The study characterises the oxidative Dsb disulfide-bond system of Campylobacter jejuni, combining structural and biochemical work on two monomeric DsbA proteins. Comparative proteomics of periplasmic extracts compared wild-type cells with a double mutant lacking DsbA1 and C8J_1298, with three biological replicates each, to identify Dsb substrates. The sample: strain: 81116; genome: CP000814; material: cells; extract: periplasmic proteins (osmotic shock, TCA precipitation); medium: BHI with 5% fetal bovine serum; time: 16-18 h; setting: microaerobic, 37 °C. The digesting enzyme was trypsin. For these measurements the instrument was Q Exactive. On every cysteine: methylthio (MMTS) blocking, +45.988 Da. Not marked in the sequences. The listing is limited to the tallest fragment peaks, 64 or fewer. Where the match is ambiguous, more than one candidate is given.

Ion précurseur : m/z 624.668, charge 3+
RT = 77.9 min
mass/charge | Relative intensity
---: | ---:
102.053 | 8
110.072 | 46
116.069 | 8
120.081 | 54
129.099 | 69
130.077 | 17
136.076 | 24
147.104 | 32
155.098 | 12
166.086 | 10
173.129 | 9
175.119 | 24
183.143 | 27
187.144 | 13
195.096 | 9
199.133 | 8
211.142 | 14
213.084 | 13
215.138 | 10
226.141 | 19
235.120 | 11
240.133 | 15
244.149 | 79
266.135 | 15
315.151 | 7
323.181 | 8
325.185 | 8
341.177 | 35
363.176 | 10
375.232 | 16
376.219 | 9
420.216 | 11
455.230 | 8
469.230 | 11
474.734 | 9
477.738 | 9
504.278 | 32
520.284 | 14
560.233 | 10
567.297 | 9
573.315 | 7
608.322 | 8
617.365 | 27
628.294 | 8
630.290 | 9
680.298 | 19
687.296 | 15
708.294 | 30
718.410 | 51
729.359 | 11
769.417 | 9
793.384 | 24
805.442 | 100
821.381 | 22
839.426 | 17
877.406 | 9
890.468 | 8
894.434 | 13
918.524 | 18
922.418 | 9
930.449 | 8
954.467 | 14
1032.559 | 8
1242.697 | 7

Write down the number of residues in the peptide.
16 residues.

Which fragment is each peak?
mz,ion
805.442,y7
718.410,y6
504.278,y4
617.365,y5
175.119,y1
918.524,y8
375.232,y3
240.133,b2
954.467,b8
469.230,b8-NH3^2
630.290,b5
477.738,b8^2
1032.559,y9
102.053,immonium E
325.185,int PLN
890.468,b8-CH4SO
1242.697,y11

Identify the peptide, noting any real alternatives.
(pyro)-QKM(ox)DKPLNISTIETVR
Posterior probability: 0.99

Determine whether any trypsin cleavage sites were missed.
The peptide has 1, after K2.

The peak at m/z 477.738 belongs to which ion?
m/z 477.738 is assigned as b8^2, that is, the first 8 residues (QKMDKPLN), charge 2+.